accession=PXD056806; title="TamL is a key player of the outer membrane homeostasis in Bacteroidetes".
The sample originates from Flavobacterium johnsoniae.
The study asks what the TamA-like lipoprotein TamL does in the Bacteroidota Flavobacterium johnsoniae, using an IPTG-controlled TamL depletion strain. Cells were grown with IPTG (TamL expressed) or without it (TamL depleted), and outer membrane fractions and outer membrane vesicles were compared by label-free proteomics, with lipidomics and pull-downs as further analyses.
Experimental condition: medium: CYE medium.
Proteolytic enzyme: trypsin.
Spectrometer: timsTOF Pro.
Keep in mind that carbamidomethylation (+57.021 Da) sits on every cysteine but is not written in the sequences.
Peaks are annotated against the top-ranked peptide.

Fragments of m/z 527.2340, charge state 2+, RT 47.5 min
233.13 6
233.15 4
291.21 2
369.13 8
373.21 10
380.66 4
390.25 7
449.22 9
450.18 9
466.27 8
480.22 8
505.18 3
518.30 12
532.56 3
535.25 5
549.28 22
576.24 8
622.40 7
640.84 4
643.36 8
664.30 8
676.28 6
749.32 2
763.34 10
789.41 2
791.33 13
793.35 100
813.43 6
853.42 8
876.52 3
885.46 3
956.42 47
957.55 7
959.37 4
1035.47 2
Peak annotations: 549.28 -> y4 | 664.30 -> y5 +D | 793.35 -> y6 +E | 956.42 -> y7 +Y | 233.13 -> a2
Leading candidate: PYEDCTIR
Conf.: very likely, 95%
Other contenders: nothing close
Modified residues: only the fixed ones | Intensity explained: 49% | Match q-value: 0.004 | Neutral mass: 1052.453 Da | Specificity: one end was not made by the enzyme | Order not shown by the fragments: C5-R8